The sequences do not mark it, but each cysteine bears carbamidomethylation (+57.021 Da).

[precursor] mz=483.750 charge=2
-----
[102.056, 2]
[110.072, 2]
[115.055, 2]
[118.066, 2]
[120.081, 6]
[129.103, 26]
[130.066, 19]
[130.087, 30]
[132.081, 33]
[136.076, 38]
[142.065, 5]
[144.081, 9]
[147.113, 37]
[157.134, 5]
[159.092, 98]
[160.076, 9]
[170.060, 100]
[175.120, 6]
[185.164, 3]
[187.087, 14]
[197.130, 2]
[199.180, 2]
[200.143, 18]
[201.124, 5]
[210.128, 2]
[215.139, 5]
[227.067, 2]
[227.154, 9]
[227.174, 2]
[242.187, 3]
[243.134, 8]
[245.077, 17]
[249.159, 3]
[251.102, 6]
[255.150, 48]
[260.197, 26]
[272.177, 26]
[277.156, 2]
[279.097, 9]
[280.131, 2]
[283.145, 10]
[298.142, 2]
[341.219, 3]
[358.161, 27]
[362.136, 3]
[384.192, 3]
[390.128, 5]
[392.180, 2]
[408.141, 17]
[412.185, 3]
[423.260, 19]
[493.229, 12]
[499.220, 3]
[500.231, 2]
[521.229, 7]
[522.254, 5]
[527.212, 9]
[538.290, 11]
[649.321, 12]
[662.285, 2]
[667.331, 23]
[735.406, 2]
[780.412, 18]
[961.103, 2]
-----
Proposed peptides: {"WLEDYLK": 0.99}
Mods: none
Bonds covered: 6 of 6
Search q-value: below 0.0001
Species: Neurospora crassa
Neutral mass: 965.485 Da
Residues the ladder does not order: none
Labelled peaks: 102.06: E immonium, 129.10: y_1-H2O, 130.09: y_1-NH3, 136.08: Y immonium, 147.11: y_1, 159.09: W immonium, 242.19: y_2-H2O, 260.20: y_2, 272.18: a_2, 358.16: internal LED, 390.13: internal EDY-H2O, 392.18: internal DYL, 408.14: internal EDY, 423.26: y_3, 538.29: y_4, 649.32: y_5-H2O, 667.33: y_5, 780.41: y_6

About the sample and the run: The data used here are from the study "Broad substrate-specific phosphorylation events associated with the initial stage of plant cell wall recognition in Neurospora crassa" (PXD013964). Material from Neurospora crassa was analysed. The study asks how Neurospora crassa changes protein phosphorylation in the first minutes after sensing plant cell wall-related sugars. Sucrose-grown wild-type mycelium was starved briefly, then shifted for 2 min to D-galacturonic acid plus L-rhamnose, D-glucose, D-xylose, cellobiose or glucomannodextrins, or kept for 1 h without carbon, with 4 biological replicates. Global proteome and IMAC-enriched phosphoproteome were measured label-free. Digested with trypsin. The measurements were made on Q Exactive.